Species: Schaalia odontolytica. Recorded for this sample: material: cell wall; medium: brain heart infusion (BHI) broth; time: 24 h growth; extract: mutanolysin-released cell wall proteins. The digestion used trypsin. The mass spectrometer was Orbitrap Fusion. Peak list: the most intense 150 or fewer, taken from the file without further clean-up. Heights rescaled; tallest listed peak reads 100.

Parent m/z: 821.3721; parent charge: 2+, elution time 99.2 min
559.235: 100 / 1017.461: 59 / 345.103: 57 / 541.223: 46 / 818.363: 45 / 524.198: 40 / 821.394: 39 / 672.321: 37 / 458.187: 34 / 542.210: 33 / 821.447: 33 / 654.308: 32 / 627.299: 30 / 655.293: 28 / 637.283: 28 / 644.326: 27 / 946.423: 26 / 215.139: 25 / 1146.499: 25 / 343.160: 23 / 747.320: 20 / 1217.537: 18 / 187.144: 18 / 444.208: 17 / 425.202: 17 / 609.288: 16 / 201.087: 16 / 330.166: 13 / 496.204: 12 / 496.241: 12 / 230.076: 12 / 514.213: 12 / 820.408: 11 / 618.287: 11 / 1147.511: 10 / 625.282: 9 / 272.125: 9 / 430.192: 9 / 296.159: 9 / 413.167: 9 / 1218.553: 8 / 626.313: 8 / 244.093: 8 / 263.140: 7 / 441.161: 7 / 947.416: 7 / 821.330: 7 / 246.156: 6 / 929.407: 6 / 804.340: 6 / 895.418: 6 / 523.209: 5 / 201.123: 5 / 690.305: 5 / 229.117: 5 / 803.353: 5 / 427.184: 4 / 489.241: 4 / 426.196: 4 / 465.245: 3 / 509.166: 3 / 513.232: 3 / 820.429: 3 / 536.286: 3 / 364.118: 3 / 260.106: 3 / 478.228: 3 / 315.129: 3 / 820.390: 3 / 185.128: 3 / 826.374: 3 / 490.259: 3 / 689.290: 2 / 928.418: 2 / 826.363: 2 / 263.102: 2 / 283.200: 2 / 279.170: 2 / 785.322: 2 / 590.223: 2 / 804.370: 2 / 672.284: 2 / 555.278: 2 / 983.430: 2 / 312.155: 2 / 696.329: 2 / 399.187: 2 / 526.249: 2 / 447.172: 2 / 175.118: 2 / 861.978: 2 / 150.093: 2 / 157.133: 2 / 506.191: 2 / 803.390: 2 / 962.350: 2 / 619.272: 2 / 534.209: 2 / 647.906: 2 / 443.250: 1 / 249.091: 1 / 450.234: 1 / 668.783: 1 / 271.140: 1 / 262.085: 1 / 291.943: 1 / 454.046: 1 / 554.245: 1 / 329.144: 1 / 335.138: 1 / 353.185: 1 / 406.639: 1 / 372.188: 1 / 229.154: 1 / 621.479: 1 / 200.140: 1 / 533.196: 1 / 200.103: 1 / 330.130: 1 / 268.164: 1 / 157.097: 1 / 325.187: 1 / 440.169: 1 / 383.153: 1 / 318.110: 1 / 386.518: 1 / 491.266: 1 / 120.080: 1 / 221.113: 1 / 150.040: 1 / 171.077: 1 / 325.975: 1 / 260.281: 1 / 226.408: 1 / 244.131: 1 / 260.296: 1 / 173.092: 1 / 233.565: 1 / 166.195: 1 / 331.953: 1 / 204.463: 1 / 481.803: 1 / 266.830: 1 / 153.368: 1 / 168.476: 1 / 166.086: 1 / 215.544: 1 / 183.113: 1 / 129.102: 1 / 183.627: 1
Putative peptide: [Gln->pyro-Glu]-QIAEAEAQAEEQDAR [very strong, 99%]
Modified residues: cyclisation to pyroglutamate on the N-terminus
Chemical formula: C66H104N20O29
Precursor mass error: +1.1 ppm
Cleavages seen: 11 of 14
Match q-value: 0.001
Measured neutral mass: 1640.730 Da
What each peak is: 175.118 = y1, 246.156 = y2, 489.241 = y4, 618.287 = y5, 747.320 = y6, 818.363 = y7, 946.423 = y8, 1017.461 = y9, 1146.499 = y10, 1217.537 = y11, 296.159 = b3, 425.202 = b4, 496.241 = b5, 625.282 = b6, 696.329 = b7, 895.418 = b9, 928.418 = y8-H2O, 929.407 = y8-NH3, 478.228 = b5-H2O, 268.164 = a3, 271.140 = AQA internal, 272.125 = AEA internal, 315.129 = QDA internal, 329.144 = EAQ internal, 330.130 = EAE internal, 458.187 = QAEE internal, 1147.511 = y10 13C